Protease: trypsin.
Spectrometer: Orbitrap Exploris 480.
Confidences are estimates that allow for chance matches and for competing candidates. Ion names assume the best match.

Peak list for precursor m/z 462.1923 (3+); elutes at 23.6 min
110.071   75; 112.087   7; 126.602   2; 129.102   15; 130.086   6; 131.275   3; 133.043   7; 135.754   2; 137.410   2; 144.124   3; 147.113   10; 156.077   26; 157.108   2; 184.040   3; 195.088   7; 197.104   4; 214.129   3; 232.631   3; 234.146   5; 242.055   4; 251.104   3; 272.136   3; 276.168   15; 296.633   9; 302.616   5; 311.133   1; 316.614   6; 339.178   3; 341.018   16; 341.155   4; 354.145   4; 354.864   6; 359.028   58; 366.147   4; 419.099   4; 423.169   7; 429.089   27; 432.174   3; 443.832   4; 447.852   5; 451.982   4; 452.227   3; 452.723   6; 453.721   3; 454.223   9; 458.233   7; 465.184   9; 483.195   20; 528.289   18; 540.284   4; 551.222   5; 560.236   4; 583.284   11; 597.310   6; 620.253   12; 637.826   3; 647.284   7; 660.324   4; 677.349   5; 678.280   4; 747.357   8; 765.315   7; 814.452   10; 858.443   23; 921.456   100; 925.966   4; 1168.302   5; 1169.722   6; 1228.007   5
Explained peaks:
- y1, 156.077
- y3, 341.155
- y6, 678.280
- y7, 765.315
- b2, 195.088
- b6, 483.195
- b7, 620.253
- b8++, 354.145
- b12++, 551.222
- b6-H2O, 465.184
- b10-H2O++, 432.174
- imm(H), 110.071
Possible identities:
1) HGSGSGHSSSYGQH (0.99)
PTMs: none | Elemental formula: C55H77N21O22 | Intensity explained: 26% | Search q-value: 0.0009 | Precursor neutral mass: 1383.555 Da | Cleavage: one end was not made by the enzyme | Stretches of unproven order: H1-G2, S3-G6, S9-Y11